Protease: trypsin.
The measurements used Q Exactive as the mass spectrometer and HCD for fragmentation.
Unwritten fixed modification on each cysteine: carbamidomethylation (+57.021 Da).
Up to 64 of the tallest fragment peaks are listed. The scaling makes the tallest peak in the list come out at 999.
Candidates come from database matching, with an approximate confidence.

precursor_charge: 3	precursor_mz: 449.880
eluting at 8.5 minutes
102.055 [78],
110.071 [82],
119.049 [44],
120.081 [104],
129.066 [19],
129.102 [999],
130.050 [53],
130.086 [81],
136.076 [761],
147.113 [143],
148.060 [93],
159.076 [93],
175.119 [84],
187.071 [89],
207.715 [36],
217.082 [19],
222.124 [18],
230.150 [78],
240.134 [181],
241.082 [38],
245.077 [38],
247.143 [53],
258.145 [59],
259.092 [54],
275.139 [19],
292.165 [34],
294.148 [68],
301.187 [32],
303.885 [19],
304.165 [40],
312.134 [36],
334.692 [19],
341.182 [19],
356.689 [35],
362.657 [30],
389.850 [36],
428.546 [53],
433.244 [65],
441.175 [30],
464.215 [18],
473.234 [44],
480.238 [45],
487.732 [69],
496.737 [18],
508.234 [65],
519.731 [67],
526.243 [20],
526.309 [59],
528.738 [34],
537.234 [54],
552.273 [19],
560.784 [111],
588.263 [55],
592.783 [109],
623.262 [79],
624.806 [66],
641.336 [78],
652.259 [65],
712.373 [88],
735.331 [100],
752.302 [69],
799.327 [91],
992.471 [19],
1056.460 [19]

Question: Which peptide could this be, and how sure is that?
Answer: YKEKFDNEM(ox)K, near certain, 99%

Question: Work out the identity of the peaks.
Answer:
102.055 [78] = imm E,
110.071 [82] = n/a,
119.049 [44] = n/a,
120.081 [104] = imm F,
129.066 [19] = n/a,
129.102 [999] = y(1)-18,
130.050 [53] = n/a,
130.086 [81] = y(1)-17,
136.076 [761] = imm Y,
147.113 [143] = y(1),
148.060 [93] = n/a,
159.076 [93] = n/a,
175.119 [84] = n/a,
187.071 [89] = n/a,
207.715 [36] = n/a,
217.082 [19] = n/a,
222.124 [18] = n/a,
230.150 [78] = y(2)-64,
240.134 [181] = n/a,
241.082 [38] = n/a,
245.077 [38] = n/a,
247.143 [53] = n/a,
258.145 [59] = n/a,
259.092 [54] = n/a,
275.139 [19] = b(2)-17,
292.165 [34] = b(2),
294.148 [68] = y(2),
301.187 [32] = n/a,
303.885 [19] = n/a,
304.165 [40] = n/a,
312.134 [36] = n/a,
334.692 [19] = n/a,
341.182 [19] = n/a,
356.689 [35] = n/a,
362.657 [30] = n/a,
389.850 [36] = n/a,
428.546 [53] = prec-64^3,
433.244 [65] = n/a,
441.175 [30] = n/a,
464.215 [18] = y(7)^2,
473.234 [44] = y(4)-64,
480.238 [45] = n/a,
487.732 [69] = n/a,
496.737 [18] = y(8)-64^2,
508.234 [65] = n/a,
519.731 [67] = y(8)-18^2,
526.243 [20] = n/a,
526.309 [59] = n/a,
528.738 [34] = y(8)^2,
537.234 [54] = y(4),
552.273 [19] = n/a,
560.784 [111] = y(9)-64^2,
588.263 [55] = y(5)-64,
592.783 [109] = y(9)^2,
623.262 [79] = n/a,
624.806 [66] = n/a,
641.336 [78] = n/a,
652.259 [65] = y(5),
712.373 [88] = n/a,
735.331 [100] = y(6)-64,
752.302 [69] = n/a,
799.327 [91] = y(6),
992.471 [19] = y(8)-64,
1056.460 [19] = y(8)

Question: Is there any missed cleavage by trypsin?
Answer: Missed cleavage count: 2; located after K2 and K4.